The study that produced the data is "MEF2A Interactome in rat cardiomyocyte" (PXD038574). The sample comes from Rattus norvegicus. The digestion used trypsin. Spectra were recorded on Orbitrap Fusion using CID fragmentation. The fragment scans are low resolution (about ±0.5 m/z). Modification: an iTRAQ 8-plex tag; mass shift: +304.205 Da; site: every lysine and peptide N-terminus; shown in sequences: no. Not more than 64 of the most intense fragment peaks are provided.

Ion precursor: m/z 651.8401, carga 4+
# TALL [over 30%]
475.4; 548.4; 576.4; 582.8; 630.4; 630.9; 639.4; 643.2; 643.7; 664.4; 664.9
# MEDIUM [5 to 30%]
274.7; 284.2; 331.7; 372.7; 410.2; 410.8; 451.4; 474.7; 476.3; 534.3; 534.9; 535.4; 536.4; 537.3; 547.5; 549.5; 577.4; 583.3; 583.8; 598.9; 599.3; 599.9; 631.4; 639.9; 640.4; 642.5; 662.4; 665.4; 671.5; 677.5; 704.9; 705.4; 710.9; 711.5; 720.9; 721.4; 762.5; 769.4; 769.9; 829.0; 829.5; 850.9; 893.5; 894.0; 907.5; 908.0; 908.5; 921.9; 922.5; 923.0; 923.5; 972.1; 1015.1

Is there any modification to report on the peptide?
No reportable modification.

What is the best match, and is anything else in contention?
* GITWGEDTLMEYLENPK (high, 99%)

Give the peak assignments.
451.4,y1
475.4,b2
476.3,b2 M+1
548.4,y2
549.5,y2 M+1
576.4,b3
577.4,b3 M+1
582.8,b8^2
630.4,b9-H2O^2
639.4,b9^2
662.4,y3
664.4,y8^2
704.9,b10^2
720.9,y9^2
762.5,b4
769.4,b11^2
829.0,y11^2
850.9,b12^2
893.5,y12^2
907.5,b13^2
921.9,y13^2
972.1,b14^2
1015.1,y14^2

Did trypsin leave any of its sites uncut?
The peptide contains none.

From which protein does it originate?
Cytochrome c, somatic (Cycs, P62898), residues 57 to 73; number of other genes with the same peptide: 1.